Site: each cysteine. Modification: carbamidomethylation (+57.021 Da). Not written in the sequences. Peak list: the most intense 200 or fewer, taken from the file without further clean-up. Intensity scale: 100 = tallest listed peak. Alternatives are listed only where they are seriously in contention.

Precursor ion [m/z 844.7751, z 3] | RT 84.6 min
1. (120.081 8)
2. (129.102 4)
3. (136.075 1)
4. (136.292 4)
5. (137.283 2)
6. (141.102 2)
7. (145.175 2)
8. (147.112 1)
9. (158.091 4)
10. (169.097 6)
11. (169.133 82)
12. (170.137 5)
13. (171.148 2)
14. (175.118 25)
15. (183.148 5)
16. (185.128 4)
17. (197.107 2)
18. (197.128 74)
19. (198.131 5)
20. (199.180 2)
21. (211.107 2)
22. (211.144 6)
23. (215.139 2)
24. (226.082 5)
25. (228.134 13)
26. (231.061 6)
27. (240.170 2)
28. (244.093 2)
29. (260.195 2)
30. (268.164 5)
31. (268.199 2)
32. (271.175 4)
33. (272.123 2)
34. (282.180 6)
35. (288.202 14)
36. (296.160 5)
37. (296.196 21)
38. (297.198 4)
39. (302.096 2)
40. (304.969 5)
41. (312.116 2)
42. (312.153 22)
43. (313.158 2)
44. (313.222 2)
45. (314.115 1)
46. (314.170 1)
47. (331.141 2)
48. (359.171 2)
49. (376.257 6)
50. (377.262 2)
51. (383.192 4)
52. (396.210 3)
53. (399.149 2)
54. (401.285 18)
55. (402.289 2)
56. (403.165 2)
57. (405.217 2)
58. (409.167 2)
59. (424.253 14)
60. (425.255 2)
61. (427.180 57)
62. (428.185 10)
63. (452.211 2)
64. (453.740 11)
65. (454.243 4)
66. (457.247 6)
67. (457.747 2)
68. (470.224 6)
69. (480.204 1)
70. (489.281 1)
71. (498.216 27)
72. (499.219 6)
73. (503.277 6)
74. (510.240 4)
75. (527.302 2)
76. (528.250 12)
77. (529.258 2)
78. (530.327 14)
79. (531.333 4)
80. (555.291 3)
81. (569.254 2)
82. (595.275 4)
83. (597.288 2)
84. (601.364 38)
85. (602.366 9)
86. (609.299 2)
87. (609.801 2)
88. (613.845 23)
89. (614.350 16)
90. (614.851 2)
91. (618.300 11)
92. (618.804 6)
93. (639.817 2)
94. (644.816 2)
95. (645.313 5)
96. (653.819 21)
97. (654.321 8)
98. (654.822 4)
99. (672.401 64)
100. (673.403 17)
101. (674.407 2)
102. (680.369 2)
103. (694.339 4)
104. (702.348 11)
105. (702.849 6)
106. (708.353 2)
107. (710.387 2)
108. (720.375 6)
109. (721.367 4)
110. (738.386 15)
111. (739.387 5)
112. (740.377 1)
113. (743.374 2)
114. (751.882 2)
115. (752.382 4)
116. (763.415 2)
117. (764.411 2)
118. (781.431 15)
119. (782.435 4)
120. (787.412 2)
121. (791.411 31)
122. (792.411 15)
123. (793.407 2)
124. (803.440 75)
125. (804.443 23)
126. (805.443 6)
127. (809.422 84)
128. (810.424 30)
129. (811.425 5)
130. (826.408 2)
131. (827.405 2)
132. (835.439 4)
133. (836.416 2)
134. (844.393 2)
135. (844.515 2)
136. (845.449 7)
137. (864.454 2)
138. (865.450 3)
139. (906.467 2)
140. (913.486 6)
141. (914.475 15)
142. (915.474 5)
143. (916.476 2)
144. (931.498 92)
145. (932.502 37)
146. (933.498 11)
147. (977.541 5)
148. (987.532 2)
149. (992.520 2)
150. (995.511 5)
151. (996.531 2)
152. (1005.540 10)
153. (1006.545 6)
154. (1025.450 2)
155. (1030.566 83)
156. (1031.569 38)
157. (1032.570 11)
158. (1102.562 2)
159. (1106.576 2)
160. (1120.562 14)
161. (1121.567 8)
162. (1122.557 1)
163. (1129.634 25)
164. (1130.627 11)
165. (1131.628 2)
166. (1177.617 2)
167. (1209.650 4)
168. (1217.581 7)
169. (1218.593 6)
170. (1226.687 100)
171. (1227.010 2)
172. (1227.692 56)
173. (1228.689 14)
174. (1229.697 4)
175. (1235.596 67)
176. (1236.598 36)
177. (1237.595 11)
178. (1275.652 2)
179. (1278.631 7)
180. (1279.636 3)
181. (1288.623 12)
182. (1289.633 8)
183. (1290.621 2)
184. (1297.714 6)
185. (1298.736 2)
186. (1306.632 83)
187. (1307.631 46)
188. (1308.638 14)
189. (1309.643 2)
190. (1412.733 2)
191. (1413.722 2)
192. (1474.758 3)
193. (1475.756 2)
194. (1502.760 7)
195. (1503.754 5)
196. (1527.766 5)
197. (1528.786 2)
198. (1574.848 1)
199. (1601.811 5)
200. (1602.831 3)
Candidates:
  ENQRPLAPVDDAPVVQMAAEILR: 0.99
Mods: none | Molecular formula: C109H182N32O35S | Calculated mass: 2531.3166 Da | Error: -5.2 ppm | Cleavages seen: 19 of 22 | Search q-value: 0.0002 | Source protein: Transforming acidic coiled-coil-containing protein 3 (Tacc3, Q9JJ11) | Protein positions: 95-117 | Residues whose order the peaks leave open: E1-N2, Q3-R4, P5-L6
Interpreted peaks: 1226.69 [y11], 931.50 [y8], 809.42 [b7], 1030.57 [y9], 1306.63 [b12], 169.13 [PV-CO internal], 803.44 [y7], 197.13 [PV internal], 1235.60 [b11], 672.40 [y6], 427.18 [PVDD internal], 1227.69 [y11 13C], 1307.63 [b12 13C], 1031.57 [y9 13C], 601.36 [y5], 932.50 [y8 13C], 1236.60 [b11 13C], 791.41 [b7-H2O], 810.42 [b7 13C], 498.22 [PVDDA internal], 1129.63 [y10], 175.12 [y1], 804.44 [y7 13C], 613.85 [y11²⁺], 312.15 [PVD internal], 653.82 [b12²⁺], 296.20 [PVV internal], 401.29 [y3], 673.40 [y6 13C], 614.35 [y11²⁺ 13C], 792.41 [b7-H2O 13C], 781.43 [a7], 738.39 [b6], 914.48 [y8-NH3], 530.33 [y4], 1308.64 [b12 13C2], 1228.69 [y11 13C2], 288.20 [y2], 424.25 [PVVQ internal], 1120.56 [b10], 228.13 [VQ internal], 528.25 [b4], 1288.62 [b12-H2O], 453.74 [b8²⁺], 1237.60 [b11 13C2], 1032.57 [y9 13C2], 702.35 [b13²⁺], 618.30 [b11²⁺], 933.50 [y8 13C2], 1005.54 [b9], 428.19 [PVDD internal 13C], 602.37 [y5 13C], 654.32 [b12²⁺ 13C], 1289.63 [b12-H2O 13C], 1121.57 [b10 13C], 1217.58 [b11-H2O], 1278.63 [a12], 1502.76 [b14], 805.44 [y7 13C2], 457.25 [y8-H2O²⁺], 720.38 [b6-H2O], 702.85 [b13²⁺ 13C], 1218.59 [b11-H2O 13C], 1006.55 [b9 13C], 1297.71 [y12], 503.28 [b9²⁺], 618.80 [b11²⁺ 13C], 169.10 [AP internal], 499.22 [PVDDA internal 13C], 282.18 [PLA internal], 231.06 [DD internal], 211.14 [PL internal], 913.49 [y8-H2O], 198.13 [PV internal 13C], 915.47 [y8-NH3 13C], 183.15 [PL-CO internal], 170.14 [PV-CO internal 13C], 811.43 [b7 13C2], 296.16 [AEI-H2O internal], 1503.75 [b14 13C], 1601.81 [b15], 268.16 [APV internal], 977.54 [a9], 1527.77 [y14], 226.08 [b2-H2O], 739.39 [b6 13C], 782.44 [a7 13C], 454.24 [b8²⁺ 13C], 1209.65 [y11-NH3], 510.24 [b4-H2O], 1229.70 [y11 13C3], 158.09 [y1-NH3], 271.18 [y2-NH3], 185.13 [LA internal], 654.82 [b12²⁺ 13C2], 383.19 [APVD internal], 297.20 [PVV internal 13C], 531.33 [y4 13C], 1279.64 [a12 13C], 1474.76 [a14], 555.29 [PVVQM internal], 396.21 [b7-H2O²⁺], 865.45 [b16²⁺], 710.39 [a6], 272.12 [AAE internal], 644.82 [b12-H2O²⁺], 425.26 [PVVQ internal 13C], 751.88 [b14²⁺], 1475.76 [a14 13C], 987.53 [b9-H2O], 529.26 [b4 13C], 614.85 [y11²⁺ 13C2], 313.16 [PVD internal 13C], 405.22 [b7²⁺], 906.47 [b8], 609.80 [b11-H2O²⁺ 13C], 399.15 [DDAP internal], 403.17 [MAAE internal], 1309.64 [b12 13C3], 141.10 [AP-CO internal], 674.41 [y6 13C2], 609.30 [b11-H2O²⁺], 302.10 [DDA internal], 402.29 [y3 13C], 793.41 [b7-H2O 13C2], 457.75 [y8-H2O²⁺ 13C], 916.48 [y8-NH3 13C2], 244.09 [b2], 331.14 [QMA internal], 1102.56 [b10-H2O], 359.17 [VQM internal], 314.17 [AEI internal]

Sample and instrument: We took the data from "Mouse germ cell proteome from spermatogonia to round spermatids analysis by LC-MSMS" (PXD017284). organism=Mus musculus. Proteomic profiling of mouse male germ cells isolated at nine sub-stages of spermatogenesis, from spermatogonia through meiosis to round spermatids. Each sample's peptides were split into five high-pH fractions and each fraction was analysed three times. Sample details: material: male germ cells; fraction: fraction 3. Protease used: trypsin. Acquired on Q Exactive HF with HCD.